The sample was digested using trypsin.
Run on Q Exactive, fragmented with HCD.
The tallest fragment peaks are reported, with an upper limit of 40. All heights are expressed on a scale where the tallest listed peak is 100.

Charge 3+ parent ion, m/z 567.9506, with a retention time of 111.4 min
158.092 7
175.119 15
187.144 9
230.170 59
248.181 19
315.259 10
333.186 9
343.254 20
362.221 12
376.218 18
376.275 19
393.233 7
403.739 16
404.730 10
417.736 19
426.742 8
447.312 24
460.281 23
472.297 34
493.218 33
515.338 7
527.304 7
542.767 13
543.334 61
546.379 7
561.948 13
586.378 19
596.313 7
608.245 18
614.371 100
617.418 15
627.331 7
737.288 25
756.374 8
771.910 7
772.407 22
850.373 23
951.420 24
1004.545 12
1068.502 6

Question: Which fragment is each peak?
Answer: 175.119 y_1 +R; 333.186 y_3 +AS; 493.218 y_4 +C[Carbamidomethyl]; 608.245 y_5 +D; 737.288 y_6 +E; 850.373 y_7 +L; 951.420 y_8 +T; 343.254 b_1 +[TMT6plex]-L; 472.297 b_2 +E; 543.334 b_3 +A; 614.371 b_4 +A; 376.218 b_5^2+ +H; 426.742 b_6^2+ +T; 158.092 y_1-NH3; 417.736 b_6-H2O^2+; 596.313 b_9-H2O^2+; 315.259 a_1; 515.338 a_3; 586.378 a_4; 561.948 parent-H2O^3+; 230.170 cleaved tag

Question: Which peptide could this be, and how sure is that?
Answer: [TMT6plex]-LEAAHTLEDC[Carbamidomethyl]ASR [99%]